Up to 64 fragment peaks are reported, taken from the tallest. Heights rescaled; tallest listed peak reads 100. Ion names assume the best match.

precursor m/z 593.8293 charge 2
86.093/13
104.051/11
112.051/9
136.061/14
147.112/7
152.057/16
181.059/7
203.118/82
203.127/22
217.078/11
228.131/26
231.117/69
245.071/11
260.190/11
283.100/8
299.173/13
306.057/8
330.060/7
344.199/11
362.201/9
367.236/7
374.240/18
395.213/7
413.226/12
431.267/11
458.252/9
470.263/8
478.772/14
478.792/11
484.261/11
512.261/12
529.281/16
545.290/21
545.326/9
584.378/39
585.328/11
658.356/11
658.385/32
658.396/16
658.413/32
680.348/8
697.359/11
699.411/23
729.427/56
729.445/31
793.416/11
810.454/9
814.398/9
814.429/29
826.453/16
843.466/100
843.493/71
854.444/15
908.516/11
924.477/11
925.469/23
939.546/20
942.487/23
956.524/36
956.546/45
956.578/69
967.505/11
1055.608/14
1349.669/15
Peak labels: immonium M at 104.05, y1 at 147.11, a2 at 203.12, b2 at 231.12, internal-INA at 299.17, b3 at 344.20, y4 at 431.27, b4 at 458.25, y9-NH3++ at 470.26, y9++ at 478.77, b5-NH3 at 512.26, b5 at 529.28, precursor-NH3++ at 585.33, y6 at 658.39, y7 at 729.43, y8-NH3 at 826.45, y8 at 843.47, b9-NH3 at 924.48, y9 at 956.55, y10 at 1055.61
Peptide candidates:
1. MVINALNANVK 90%
Modifications: none
Chemical formula: C51H91N15O15S
Monoisotopic mass: 1185.6540 Da
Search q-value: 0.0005
Source protein: Malate synthase A (aceB, P08997)
Residues: 102-112
Observed mass: 1185.644 Da

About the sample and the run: The sample under study is from Escherichia coli. Recorded for this sample: extract: phosphopeptide enrichment. The digesting enzyme was trypsin. Measurements were performed with TripleTOF 5600 as the instrument.